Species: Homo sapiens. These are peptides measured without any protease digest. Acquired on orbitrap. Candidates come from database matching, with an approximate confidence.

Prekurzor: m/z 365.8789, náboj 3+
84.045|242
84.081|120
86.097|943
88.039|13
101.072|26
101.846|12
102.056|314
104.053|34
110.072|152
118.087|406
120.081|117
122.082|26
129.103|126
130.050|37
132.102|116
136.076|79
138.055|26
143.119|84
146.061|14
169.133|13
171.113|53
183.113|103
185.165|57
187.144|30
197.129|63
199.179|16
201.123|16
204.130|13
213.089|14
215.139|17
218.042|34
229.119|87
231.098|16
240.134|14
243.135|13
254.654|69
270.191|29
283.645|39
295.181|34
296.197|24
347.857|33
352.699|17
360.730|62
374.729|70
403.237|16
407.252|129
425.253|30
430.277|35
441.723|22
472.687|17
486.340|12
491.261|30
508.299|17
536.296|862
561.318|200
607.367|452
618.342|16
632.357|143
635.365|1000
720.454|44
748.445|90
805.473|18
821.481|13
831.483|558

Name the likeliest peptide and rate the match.
1. RLHEVLTEV, high

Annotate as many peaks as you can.
84.05 (E-18 immonium); 86.10 (L/I immonium); 102.06 (E immonium); 110.07 (H immonium); 118.09 (y1); 187.14 (internal-LT-28); 197.13 (internal-LT-18); 204.13 (b3^2); 213.09 (internal-TE-18); 215.14 (internal-LT); 229.12 (y2-18); 231.10 (internal-TE); 270.19 (b2); 374.73 (b6^2); 407.25 (b3); 425.25 (b7^2); 508.30 (a4); 536.30 (b4); 607.37 (a5); 618.34 (b5-17); 635.37 (b5); 720.45 (a6); 748.45 (b6); 831.48 (b7-18)

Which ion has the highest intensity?
m/z 635.365, ion b5, the first 5 residues (RLHEV), charge 1+.